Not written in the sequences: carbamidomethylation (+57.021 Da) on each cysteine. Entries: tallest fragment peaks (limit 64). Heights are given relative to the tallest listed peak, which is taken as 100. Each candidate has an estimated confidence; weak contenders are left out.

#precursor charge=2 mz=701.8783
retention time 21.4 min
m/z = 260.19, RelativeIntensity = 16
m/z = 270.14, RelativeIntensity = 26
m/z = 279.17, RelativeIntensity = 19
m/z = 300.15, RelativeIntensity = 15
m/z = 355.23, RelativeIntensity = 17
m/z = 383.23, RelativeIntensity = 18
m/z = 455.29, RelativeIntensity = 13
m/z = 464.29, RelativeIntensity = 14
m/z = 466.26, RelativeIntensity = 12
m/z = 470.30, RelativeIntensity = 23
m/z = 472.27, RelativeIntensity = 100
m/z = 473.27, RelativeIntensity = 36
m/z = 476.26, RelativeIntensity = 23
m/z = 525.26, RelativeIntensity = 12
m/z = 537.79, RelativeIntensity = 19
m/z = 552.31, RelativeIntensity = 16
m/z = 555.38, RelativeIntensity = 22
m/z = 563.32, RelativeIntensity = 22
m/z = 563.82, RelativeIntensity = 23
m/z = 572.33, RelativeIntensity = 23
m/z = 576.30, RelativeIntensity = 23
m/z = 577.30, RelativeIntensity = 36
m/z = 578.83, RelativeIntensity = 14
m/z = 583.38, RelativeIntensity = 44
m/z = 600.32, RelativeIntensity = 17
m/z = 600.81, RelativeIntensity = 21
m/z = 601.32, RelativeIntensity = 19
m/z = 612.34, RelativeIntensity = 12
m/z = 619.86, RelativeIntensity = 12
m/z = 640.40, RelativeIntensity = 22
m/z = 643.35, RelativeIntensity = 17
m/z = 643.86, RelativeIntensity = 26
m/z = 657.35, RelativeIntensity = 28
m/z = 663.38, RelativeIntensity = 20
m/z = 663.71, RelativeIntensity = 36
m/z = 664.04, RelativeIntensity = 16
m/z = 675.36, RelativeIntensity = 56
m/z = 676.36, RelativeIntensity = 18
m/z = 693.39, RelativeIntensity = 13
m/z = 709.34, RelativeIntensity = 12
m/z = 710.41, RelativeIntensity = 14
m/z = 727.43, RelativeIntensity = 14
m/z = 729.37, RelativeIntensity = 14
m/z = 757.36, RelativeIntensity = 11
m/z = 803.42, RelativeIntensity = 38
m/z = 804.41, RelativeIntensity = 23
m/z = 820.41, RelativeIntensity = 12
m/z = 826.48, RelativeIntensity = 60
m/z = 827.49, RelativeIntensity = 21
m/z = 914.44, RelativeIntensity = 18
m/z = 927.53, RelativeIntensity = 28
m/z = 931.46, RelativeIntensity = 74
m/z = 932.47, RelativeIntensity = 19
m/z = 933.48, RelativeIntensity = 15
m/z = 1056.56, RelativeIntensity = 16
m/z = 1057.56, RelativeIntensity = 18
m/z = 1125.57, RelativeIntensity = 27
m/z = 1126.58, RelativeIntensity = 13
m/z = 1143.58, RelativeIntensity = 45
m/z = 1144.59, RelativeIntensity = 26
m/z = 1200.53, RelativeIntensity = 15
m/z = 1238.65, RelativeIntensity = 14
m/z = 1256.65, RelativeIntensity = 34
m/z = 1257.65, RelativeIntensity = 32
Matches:
1. KVNQIGSVTESIQ: 0.50
2. KVNQIGSVTESLQ: 0.50
I/L variants: identical fragment masses.
Fragment annotation (top candidate):
260.19,y2
476.26,y4
577.30,y5
676.36,y6
820.41,y8
933.48,y9
470.30,b4
583.38,b5
640.40,b6
727.43,b7
826.48,b8
927.53,b9
1056.56,b10
1143.58,b11
1256.65,b12
803.42,y8-NH3
709.34,b7-H2O
710.41,b7-NH3
1125.57,b11-H2O
1238.65,b12-H2O
555.38,a5
804.41,y8-NH3 13C
827.49,b8 13C
1144.59,b11 13C
1257.65,b12 13C

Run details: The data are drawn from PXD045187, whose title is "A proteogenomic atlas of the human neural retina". This sample is of Homo sapiens origin. Sample details: material: neural retina; clinical group: healthy (no visual impairment). The digest was prepared with chymotrypsin. MS used: timsTOF Pro 2. Fragment tolerance: 0.5 m/z.